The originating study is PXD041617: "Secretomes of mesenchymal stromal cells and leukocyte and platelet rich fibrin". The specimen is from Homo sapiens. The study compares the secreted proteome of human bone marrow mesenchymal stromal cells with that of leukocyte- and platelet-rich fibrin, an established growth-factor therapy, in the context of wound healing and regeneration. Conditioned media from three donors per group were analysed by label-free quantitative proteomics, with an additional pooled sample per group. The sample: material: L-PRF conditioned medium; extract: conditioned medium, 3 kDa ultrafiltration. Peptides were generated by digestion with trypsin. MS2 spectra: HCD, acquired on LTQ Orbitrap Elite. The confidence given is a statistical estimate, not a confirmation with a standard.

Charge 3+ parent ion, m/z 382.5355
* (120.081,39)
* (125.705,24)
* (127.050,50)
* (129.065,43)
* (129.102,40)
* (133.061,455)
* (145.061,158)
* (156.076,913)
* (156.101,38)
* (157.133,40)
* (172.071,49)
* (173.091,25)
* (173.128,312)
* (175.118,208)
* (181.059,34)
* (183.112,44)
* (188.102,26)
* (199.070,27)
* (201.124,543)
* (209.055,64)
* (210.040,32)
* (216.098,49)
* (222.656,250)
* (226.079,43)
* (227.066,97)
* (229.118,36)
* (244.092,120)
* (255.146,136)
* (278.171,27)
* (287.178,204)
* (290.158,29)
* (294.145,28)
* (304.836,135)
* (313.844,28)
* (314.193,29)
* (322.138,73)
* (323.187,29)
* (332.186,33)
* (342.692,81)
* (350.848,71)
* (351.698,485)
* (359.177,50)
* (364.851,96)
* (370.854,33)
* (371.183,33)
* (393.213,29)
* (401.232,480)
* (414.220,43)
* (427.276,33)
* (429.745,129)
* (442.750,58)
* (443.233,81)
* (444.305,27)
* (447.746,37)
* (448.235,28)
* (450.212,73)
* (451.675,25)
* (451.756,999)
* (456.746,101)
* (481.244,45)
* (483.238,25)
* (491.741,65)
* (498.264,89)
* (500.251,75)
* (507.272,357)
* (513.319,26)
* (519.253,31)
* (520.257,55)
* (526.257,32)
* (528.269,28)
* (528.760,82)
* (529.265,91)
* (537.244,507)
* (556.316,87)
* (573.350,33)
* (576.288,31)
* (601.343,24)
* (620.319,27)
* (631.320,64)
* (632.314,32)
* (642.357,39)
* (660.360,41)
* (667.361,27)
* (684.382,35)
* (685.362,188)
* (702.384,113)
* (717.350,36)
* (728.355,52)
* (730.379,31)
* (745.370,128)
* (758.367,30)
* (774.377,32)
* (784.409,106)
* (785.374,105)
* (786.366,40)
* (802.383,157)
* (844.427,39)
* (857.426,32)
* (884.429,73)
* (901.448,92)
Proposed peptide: DQTVEELRR
ID confidence: 99%
Modifications: none; Monoisotopic mass: 1144.5836 Da; Precursor mass error: +0.9 ppm; Share of listed intensity explained: 37%; Cleavages seen: 6 of 8; Protein match: Apolipoprotein A-IV (APOA4, P06727)
Peak identities:
y1	175.118
a2	216.098
y3^2+	222.656
b2-18	226.079
b2-17	227.066
b2	244.092
y4-18^2+	278.171
y4^2+	287.178
y2-17	314.193
y5-18^2+	342.692
y5^2+	351.698
y6^2+	401.232
y3-17	427.276
y7-18^2+	442.750
y3	444.305
y7^2+	451.756
y8-17^2+	507.272
y4-17	556.316
y4	573.350
y5-18	684.382
y5-17	685.362
y5	702.384